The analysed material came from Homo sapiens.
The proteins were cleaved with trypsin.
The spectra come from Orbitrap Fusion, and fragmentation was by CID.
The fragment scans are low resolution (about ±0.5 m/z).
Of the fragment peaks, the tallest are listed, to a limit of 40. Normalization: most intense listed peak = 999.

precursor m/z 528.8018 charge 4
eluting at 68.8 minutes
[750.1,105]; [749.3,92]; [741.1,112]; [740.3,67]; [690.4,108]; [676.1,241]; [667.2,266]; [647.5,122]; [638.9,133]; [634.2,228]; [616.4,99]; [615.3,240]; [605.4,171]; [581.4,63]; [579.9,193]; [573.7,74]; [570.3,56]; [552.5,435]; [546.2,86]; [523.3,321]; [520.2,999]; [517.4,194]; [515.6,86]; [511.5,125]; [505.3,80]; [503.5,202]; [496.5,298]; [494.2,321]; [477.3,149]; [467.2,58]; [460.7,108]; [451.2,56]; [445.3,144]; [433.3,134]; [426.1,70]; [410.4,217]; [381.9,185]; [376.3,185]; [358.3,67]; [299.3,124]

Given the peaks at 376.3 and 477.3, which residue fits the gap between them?
The gap equals 101.0 and corresponds to threonine (T), which has a residue mass of 101.0.

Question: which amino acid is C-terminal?
Lysine (K).

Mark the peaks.
y1 = 376.3; y2 = 477.3; y3 = 605.4; y6++ = 505.3; y8++ = 647.5; y9++ = 676.1; y9+++ = 451.2; y10++ = 749.3; b4 = 615.3; b7++ = 467.2; b8++ = 552.5; b9++ = 634.2; b10++ = 690.4; y7-H2O++ = 581.4; y10-H2O++ = 740.3; b4 iso1 = 616.4

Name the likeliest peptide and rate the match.
(tmt)-GVTQFGNK(ac)YIQQTK(tmt)
Confidence in the match: near certain
Other possibilities: none in contention